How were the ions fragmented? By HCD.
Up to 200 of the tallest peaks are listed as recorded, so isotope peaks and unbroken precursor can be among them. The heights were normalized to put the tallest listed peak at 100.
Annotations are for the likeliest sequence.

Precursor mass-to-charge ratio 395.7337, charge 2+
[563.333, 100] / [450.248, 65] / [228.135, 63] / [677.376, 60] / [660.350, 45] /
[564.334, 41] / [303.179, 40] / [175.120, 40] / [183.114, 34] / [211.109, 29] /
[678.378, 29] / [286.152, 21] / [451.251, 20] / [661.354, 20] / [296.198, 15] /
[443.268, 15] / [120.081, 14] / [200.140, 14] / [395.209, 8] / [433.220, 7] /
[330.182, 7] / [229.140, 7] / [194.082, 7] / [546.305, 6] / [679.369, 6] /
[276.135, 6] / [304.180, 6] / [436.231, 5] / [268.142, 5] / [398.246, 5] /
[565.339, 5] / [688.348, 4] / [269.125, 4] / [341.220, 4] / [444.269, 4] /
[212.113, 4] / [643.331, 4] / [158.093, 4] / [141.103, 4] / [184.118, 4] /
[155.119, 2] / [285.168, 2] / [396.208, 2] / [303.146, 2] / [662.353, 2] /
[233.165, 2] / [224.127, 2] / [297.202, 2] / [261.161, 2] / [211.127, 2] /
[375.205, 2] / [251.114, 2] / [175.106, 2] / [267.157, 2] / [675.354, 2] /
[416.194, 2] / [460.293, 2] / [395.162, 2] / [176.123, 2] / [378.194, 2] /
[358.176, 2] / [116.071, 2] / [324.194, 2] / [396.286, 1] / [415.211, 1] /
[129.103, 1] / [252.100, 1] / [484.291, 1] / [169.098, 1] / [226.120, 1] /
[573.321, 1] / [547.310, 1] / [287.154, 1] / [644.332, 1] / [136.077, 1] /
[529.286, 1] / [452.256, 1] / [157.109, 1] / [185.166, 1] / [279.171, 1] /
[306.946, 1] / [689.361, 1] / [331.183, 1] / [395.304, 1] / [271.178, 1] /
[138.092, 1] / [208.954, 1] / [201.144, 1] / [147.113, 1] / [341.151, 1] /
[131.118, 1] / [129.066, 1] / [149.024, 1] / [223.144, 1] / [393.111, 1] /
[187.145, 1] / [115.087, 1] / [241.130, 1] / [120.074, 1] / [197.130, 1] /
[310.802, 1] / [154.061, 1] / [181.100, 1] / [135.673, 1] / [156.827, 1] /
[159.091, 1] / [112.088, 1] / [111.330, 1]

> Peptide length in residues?
6 residues.

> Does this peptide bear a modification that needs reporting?
No reportable modification.

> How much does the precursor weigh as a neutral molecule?
789.453 Da, i.e. (m/z − 1.00728) × 2.

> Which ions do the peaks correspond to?
112.088  imm. R-NH3
120.081  imm. F
157.109  y1-H2O
158.093  y1-NH3
175.120  y1
176.123  y1 M+1
200.140  a2
201.144  a2 M+1
211.109  b2-NH3
212.113  b2-NH3 M+1
228.135  b2
229.140  b2 M+1
233.165  int. LF-CO
261.161  int. LF
276.135  int. FQ
285.168  y2-H2O
286.152  y2-NH3
287.154  y2-NH3 M+1
303.179  y2
304.180  y2 M+1
324.194  b3-NH3
341.220  b3
375.205  int. NLF
433.220  y3-NH3
450.248  y3
451.251  y3 M+1
452.256  y3 M+2
546.305  y4-NH3
547.310  y4-NH3 M+1
563.333  y4
564.334  y4 M+1
565.339  y4 M+2
660.350  y5-NH3
661.354  y5-NH3 M+1
662.353  y5-NH3 M+2
677.376  y5
678.378  y5 M+1

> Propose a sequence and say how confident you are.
{"LNLFQR": "99%"}

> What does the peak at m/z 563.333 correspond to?
The identity of the m/z 563.333 peak is y4: the last 4 residues (LFQR), charge 1+.

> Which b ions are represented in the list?
b2 and b3.